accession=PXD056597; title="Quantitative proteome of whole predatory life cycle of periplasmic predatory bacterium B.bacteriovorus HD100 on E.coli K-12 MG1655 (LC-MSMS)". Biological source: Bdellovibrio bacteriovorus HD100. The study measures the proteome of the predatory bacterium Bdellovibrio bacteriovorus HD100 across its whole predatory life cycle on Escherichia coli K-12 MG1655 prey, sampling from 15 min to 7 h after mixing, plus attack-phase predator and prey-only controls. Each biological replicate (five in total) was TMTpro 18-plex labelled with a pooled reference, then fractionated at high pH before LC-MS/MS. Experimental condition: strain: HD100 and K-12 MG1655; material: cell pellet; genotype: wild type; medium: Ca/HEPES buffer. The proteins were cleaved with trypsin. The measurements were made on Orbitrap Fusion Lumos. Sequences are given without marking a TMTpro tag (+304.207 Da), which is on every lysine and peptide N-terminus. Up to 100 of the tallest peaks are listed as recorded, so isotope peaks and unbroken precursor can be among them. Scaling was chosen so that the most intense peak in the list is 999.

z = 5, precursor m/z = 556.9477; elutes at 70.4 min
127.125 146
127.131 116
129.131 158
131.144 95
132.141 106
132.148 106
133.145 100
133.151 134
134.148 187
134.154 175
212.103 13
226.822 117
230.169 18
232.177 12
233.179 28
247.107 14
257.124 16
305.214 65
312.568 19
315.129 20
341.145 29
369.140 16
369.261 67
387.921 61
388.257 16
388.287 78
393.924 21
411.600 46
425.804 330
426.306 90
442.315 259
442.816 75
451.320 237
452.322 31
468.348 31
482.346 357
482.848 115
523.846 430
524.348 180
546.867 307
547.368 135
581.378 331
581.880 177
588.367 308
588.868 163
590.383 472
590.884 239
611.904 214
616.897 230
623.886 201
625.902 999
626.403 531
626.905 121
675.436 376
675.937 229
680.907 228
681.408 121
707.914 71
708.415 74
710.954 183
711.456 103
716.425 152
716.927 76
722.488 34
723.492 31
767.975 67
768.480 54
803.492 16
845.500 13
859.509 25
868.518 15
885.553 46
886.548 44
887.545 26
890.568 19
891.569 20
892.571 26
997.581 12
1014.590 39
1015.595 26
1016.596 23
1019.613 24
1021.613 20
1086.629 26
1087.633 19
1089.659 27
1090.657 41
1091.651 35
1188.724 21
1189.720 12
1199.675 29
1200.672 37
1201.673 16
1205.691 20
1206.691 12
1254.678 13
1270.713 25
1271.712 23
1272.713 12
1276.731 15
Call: KLIESAVANAEYKK (secure)
Modified residues: only the fixed ones
Chemical formula: C102[13C]28H218N22[15N]8O34
Theoretical neutral mass: 2779.6954 Da
Precursor mass error: +2.4 ppm
Cleavages seen: 13 of 13
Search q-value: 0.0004
From protein: Large ribosomal subunit protein uL22 (rplV, Q6MJ19)
Species: Bdellovibrio bacteriovorus
Observed mass: 2779.702 Da
Matched peaks: 451.320 (y1) | 442.315 (y2++) | 523.846 (y3++) | 588.367 (y4++) | 623.886 (y5++) | 680.907 (y6++) | 716.425 (y7++) | 369.261 (b1++) | 425.804 (b2++) | 482.346 (b3++) | 546.867 (b4++) | 590.383 (b5++) | 625.902 (b6++) | 675.436 (b7++) | 710.954 (b8++) | 767.975 (b9++) | 803.492 (b10++) | 707.914 (y7-NH3++) | 581.378 (b5-H2O++) | 616.897 (b6-H2O++) | 859.509 (b11-NH3++) | 257.124 (internal ANA) | 315.129 (internal NAE) | 305.214 (whole tag) | 127.125 (reporter ion) | 127.131 (reporter ion) | 129.131 (reporter ion) | 131.144 (reporter ion) | 132.141 (reporter ion) | 132.148 (reporter ion) | 133.145 (reporter ion) | 133.151 (reporter ion) | 134.148 (reporter ion) | 134.154 (reporter ion) | 426.306 (b2++ iso1) | 442.816 (y2++ iso1) | 452.322 (y1 iso1) | 482.848 (b3++ iso1) | 524.348 (y3++ iso1) | 547.368 (b4++ iso1) | 581.880 (b5-H2O++ iso1) | 588.868 (y4++ iso1) | 590.884 (b5++ iso1) | 626.403 (b6++ iso1) | 626.905 (b6++ iso2) | 675.937 (b7++ iso1) | 681.408 (y6++ iso1) | 708.415 (y7-NH3++ iso1) | 711.456 (b8++ iso1) | 716.927 (y7++ iso1) | 768.480 (b9++ iso1)